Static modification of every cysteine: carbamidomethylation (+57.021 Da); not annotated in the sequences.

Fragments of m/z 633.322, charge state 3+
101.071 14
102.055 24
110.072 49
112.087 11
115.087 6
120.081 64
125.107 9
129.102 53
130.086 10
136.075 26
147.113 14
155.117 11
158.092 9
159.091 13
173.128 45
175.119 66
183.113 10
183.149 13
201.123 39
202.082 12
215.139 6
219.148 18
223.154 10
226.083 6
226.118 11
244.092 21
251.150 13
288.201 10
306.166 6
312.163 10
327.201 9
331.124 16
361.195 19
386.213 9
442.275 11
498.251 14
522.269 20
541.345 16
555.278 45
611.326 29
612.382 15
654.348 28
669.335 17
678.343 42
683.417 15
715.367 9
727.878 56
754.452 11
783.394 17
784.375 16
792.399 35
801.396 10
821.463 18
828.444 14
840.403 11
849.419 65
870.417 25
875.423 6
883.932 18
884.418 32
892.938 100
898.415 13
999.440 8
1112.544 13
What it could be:
1. LSNEVSRLESEVGHWR (99%)
Modified residues: none
Theoretical neutral mass: 1896.9442 Da
Protein match: Thyroid receptor-interacting protein 11 (TRIP11, Q15643)
Residues: 177-192
Observed mass: 1896.944 Da
Stretches of unproven order: S6-R7, L8-E9
Annotation:
102.055: imm(E)
110.072: imm(H)
112.087: imm(R-NH3)
158.092: y1-NH3
159.091: imm(W)
173.128: a2
175.119: y1
183.113: b2-H2O
201.123: b2
202.082: SN internal
226.083: NE-H2O internal
244.092: NE internal
331.124: SNE internal
361.195: y2
498.251: y3
555.278: y4
654.348: y5
669.335: y11-H2O^2+
678.343: y11^2+
727.878: y12^2+
783.394: y6
792.399: y13^2+
849.419: y14^2+
870.417: y7
883.932: y15-H2O^2+
884.418: y15-NH3^2+
892.938: y15^2+
1112.544: y9

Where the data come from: Origin (species): Homo sapiens. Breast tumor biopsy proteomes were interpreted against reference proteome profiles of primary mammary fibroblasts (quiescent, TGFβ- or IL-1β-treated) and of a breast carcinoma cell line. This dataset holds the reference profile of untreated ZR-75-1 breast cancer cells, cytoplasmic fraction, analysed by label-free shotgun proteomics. Recorded for this sample: strain: ZR-75-1; material: cultured breast cancer cells; health: breast carcinoma cell line; method: label-free LC-MS/MS, Q Exactive. Digested with trypsin. Peptides were fragmented with HCD.